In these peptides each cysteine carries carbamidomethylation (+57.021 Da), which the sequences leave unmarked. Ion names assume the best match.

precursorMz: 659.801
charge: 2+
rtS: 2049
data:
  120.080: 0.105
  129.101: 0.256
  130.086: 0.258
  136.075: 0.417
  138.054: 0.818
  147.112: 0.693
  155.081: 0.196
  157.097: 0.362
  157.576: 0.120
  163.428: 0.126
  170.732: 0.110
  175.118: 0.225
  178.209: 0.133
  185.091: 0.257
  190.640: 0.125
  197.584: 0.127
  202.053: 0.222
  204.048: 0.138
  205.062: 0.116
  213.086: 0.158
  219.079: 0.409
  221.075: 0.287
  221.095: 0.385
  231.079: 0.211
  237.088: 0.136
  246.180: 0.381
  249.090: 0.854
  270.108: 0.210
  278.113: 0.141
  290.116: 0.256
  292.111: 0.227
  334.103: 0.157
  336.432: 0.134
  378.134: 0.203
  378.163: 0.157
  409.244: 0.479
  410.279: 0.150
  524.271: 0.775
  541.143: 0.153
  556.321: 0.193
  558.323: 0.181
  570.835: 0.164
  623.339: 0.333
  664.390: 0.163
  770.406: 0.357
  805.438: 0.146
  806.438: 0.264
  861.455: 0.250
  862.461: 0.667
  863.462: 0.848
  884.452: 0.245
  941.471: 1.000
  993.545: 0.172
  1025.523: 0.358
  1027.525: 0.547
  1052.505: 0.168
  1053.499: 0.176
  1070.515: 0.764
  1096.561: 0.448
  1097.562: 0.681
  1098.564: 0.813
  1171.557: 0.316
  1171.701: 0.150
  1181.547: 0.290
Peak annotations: 147.112 = y1; 246.180 = y2; 409.244 = y3; 524.271 = y4; 623.339 = y5; 770.406 = y6; 884.452 = y7; 941.471 = y8; 1070.515 = y9; 1171.557 = y10; 249.090 = b2; 378.134 = b3; 129.101 = y1-H2O; 130.086 = y1-NH3; 1052.505 = y9-H2O; 185.091 = b2-CH4SO; 231.079 = b2-H2O; 221.095 = a2; 378.163 = int(VDY); 120.080 = imm F; 136.075 = imm Y
Best candidate: M[Oxidation]TEGNFVDYVK
Posterior probability: 0.99
Modifications: oxidation on M1
Elemental formula: C58H87N13O20S
Monoisotopic mass: 1317.5911 Da
Explained intensity: 42%
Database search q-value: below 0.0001
Protein match: GTPase Obg (obg, A5FMX0)
Location: 1-11
Taxon: Flavobacterium johnsoniae
Measured neutral mass: 1317.587 Da
Residues whose order the peaks leave open: none

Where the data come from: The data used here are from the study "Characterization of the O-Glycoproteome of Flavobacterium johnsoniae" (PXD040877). Organism: Flavobacterium johnsoniae UW101. The sample: strain: UW101; extract: SDS-PAGE gel bands, trypsin digest. Digestion was done with trypsin. The instrument used was Orbitrap Fusion Lumos.